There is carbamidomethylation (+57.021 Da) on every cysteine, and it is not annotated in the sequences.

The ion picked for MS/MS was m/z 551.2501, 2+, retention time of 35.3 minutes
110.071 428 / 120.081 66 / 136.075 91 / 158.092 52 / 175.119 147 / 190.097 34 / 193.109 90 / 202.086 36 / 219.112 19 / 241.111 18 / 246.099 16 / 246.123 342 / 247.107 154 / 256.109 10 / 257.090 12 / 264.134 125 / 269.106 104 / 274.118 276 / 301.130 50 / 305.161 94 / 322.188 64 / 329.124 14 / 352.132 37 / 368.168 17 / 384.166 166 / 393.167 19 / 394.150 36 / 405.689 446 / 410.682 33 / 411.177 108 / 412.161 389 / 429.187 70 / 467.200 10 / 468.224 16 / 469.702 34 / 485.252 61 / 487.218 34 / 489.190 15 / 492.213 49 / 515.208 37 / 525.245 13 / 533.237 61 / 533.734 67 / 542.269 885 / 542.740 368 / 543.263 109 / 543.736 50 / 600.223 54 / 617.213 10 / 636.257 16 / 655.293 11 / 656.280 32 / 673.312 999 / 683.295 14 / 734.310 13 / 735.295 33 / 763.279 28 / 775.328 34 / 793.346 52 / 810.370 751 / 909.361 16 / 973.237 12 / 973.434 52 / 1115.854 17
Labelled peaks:
110.071 → immonium H
120.081 → immonium F
136.075 → immonium Y
158.092 → y1-NH3
175.119 → y1
241.111 → internal HM-CO
264.134 → a2
269.106 → internal HM
274.118 → b2-H2O
301.130 → internal YH
305.161 → y2-NH3
322.188 → y2
352.132 → internal MGY
405.689 → y6++
411.177 → b3-H2O
412.161 → b3-NH3
429.187 → b3
468.224 → y3-NH3
485.252 → y3
487.218 → y7++
489.190 → internal YHMG
525.245 → y4-NH3
542.269 → y4
542.740 → parent-NH3++
600.223 → b5-NH3
656.280 → y5-NH3
673.312 → y5
763.279 → b6-NH3
793.346 → y6-NH3
810.370 → y6
973.434 → y7
Call: QYHMGYFR (very strong, 99%)
Chemical formula: C51H68N14O12S; Theoretical neutral mass: 1100.4862 Da; Cleavages seen: 7 of 7; Source protein: Histone PARylation factor 1 (HPF1, Q9NWY4); Protein positions: 126-133; Residues the ladder does not order: none

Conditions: The sample was obtained from Homo sapiens. Tandem mass spectra were obtained by HCD.